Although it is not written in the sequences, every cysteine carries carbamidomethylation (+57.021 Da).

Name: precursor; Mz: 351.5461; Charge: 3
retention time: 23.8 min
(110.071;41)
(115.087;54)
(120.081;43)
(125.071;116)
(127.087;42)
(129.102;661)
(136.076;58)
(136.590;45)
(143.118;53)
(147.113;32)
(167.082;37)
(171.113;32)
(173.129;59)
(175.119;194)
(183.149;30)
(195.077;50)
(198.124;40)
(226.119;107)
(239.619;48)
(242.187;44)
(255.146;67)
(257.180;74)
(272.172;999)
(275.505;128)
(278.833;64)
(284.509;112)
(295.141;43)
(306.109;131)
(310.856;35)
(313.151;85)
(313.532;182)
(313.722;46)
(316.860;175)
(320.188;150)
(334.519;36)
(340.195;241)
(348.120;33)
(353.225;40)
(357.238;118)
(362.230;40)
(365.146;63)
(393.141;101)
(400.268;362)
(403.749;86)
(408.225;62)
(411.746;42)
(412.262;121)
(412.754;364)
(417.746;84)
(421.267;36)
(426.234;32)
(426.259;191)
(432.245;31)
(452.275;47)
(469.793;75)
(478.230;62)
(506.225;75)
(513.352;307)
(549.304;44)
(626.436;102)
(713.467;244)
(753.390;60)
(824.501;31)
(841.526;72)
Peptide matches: {"NPQSILKPR": "almost certain"}
Mass error: +2.5 ppm
Matched intensity: 53%
Cleavages seen: 8 of 8
From protein: Ubiquinol-cytochrome-c reductase complex assembly factor 1 isoform X3 (LOC100754679, A0A9J7G822)
Residues: 304-312
Protein's organism: Cricetulus griseus
Precursor neutral mass: 1051.616 Da
Assigned peaks:
* 175.119 = y_1
* 272.172 = y_2
* 136.590 = y_2^2
* 400.268 = y_3
* 513.352 = y_4
* 257.180 = y_4^2
* 626.436 = y_5
* 313.722 = y_5^2
* 713.467 = y_6
* 357.238 = y_6^2
* 841.526 = y_7
* 421.267 = y_7^2
* 469.793 = y_8^2
* 313.532 = y_8^3
* 255.146 = y_2-NH3
* 824.501 = y_7-NH3
* 412.262 = y_7-H2O^2
* 412.754 = y_7-NH3^2
* 195.077 = b_2-NH3
* 198.124 = internal PQ-CO
* 226.119 = internal PQ
* 242.187 = internal LK
* 295.141 = internal PQS-H2O
* 313.151 = internal PQS
* 426.234 = internal PQSI

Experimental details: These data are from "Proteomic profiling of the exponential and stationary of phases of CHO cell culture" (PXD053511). The sample analysed here came from Cricetulus griseus. Conditions of this sample: strain: CHO-K1GS (non-antibody producing); material: cell pellet; medium: CD FortiCHO with 4 mM L-glutamine; treatment: cycloheximide before harvest; dose: 100 µg/ml for 5 min; time: 96 h (exponential phase). Enzyme: trypsin. Mass spectrometer: Orbitrap Eclipse. Fragmentation method: HCD.